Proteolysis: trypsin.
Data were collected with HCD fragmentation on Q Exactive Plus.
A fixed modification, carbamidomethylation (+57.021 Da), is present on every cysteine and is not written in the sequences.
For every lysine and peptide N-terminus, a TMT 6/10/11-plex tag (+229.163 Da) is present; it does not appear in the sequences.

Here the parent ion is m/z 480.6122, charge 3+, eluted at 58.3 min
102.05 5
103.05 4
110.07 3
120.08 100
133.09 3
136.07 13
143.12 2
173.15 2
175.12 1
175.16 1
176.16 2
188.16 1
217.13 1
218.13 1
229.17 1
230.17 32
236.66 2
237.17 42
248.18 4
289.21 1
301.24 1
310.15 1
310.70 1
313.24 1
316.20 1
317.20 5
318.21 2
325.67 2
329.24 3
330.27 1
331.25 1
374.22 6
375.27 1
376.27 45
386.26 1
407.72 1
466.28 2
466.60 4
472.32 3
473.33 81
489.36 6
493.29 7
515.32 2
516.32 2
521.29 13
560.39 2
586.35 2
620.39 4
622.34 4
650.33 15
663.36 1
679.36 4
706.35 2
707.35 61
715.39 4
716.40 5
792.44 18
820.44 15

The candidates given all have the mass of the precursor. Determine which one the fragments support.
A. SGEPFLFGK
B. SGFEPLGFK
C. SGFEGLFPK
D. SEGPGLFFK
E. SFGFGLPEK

Choice C (SGFEGLFPK).

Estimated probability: 0.99
Peak assignments: 376.27 (y1) | 473.33 (y2) | 237.17 (y2^2+) | 620.39 (y3) | 310.70 (y3^2+) | 317.20 (b1) | 374.22 (b2) | 521.29 (b3) | 650.33 (b4) | 707.35 (b5) | 820.44 (b6) | 289.21 (a1) | 493.29 (a3) | 622.34 (a4) | 679.36 (a5) | 792.44 (a6) | 102.05 (immonium E) | 120.08 (immonium F) | 230.17 (tag ion)